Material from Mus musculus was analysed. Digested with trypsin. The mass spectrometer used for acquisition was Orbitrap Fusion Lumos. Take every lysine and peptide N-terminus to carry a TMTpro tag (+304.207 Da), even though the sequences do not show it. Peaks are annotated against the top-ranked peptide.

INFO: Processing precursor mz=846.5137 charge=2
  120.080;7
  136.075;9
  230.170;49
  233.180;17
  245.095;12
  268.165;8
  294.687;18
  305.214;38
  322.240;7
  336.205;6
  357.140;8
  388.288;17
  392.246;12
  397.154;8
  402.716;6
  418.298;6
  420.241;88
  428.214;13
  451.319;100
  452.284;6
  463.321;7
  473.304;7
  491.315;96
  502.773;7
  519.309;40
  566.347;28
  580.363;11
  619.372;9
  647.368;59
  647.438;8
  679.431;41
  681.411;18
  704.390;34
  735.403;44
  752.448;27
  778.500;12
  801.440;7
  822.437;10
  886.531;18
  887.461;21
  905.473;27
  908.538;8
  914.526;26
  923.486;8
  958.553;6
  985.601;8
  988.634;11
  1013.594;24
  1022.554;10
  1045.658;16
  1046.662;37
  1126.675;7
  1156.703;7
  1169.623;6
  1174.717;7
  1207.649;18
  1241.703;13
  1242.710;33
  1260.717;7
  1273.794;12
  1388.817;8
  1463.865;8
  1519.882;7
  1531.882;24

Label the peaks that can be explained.
451.319 is y(1) +K, 566.347 is y(2) +D, 679.431 is y(3) +L, 778.500 is y(4) +V, 988.634 is y(6) +PL, 1045.658 is y(7) +G, 420.241 is b(1) +D, 519.309 is b(2) +V, 647.368 is b(3) +Q, 704.390 is b(4) +G, 801.440 is b(5) +P, 914.526 is b(6) +L, 1013.594 is b(7) +V, 1126.675 is b(8) +L, 1241.703 is b(9) +D, 392.246 is a(1), 491.315 is a(2), 619.372 is a(3), 886.531 is a(6), 985.601 is a(7), 268.165 is int GPL, 305.214 is whole tag

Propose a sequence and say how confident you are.
DVQGPLVLDK
Confidence: 0.99
Other candidates: none in contention

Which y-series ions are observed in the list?
y1, y2, y3, y4, y6 and y7.